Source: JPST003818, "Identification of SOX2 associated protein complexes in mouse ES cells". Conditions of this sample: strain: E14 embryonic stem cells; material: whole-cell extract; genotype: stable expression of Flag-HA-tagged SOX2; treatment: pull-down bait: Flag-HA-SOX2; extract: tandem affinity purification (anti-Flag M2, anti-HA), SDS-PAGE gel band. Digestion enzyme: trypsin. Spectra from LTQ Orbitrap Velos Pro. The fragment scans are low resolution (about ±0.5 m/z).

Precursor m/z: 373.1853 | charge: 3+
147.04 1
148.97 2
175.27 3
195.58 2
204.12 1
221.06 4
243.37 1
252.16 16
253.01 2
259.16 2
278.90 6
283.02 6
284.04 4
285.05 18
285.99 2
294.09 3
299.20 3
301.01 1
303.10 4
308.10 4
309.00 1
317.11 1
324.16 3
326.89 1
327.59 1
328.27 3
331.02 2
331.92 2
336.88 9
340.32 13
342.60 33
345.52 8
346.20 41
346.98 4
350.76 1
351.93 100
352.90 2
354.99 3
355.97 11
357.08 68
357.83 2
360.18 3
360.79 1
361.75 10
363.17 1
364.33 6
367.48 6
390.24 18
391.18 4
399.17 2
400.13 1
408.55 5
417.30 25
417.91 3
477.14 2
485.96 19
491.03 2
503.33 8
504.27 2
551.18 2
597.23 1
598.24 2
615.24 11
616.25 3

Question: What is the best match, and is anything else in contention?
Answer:
- M(+15.99)HNSEISKR (prob. 0.98)

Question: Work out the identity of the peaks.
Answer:
417.30,y7^2
485.96,y8^2
390.24,y3
285.05,b2
252.16,y4^2
615.24,b5
503.33,y4
303.10,y2
391.18,y3 isotope
360.18,y6^2
616.25,b5 isotope
504.27,y4 isotope

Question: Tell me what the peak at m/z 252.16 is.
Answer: m/z 252.16 is assigned as y4^2, that is, the last 4 residues (ISKR), charge 2+.

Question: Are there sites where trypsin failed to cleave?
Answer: Uncut after K8; total 1.

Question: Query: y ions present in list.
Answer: y2, y3, y4, y6, y7 and y8.

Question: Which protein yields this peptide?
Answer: Transcription factor SOX-14 (Sox14, Q04892), residues 33 to 41 (shared; other genes: 5).